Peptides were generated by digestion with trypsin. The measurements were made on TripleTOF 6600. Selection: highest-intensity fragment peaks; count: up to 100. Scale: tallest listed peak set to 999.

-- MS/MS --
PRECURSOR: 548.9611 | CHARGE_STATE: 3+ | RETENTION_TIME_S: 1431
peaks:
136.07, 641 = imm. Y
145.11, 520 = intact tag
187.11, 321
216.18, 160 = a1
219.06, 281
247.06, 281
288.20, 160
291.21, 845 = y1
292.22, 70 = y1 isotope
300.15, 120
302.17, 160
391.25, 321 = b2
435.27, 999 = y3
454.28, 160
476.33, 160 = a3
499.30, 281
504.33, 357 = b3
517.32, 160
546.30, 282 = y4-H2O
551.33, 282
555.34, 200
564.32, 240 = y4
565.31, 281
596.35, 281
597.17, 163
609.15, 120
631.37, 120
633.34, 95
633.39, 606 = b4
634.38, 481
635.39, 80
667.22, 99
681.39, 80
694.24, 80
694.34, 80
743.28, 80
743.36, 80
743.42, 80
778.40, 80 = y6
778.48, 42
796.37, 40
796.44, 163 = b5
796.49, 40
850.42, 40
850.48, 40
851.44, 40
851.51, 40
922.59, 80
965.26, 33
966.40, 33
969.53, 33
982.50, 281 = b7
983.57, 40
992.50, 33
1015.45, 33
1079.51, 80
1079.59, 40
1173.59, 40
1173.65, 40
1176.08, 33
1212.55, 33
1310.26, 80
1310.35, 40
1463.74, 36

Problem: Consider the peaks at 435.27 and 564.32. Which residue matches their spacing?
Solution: The interval measures 129.05 and matches glutamate (E), residue mass 129.04.

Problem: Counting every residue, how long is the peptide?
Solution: Number of residues: 12.

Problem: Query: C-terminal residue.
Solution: Lysine [K].

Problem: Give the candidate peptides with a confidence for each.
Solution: [iTRAQ4plex]-VFLEYADVEGSK[iTRAQ4plex]
Reliability: very high

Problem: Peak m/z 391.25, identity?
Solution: m/z 391.25 is b2: the first 2 residues (VF), charge 1+.

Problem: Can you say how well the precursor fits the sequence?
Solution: m/z calculated: 548.9623. Resulting error: -2.2 ppm.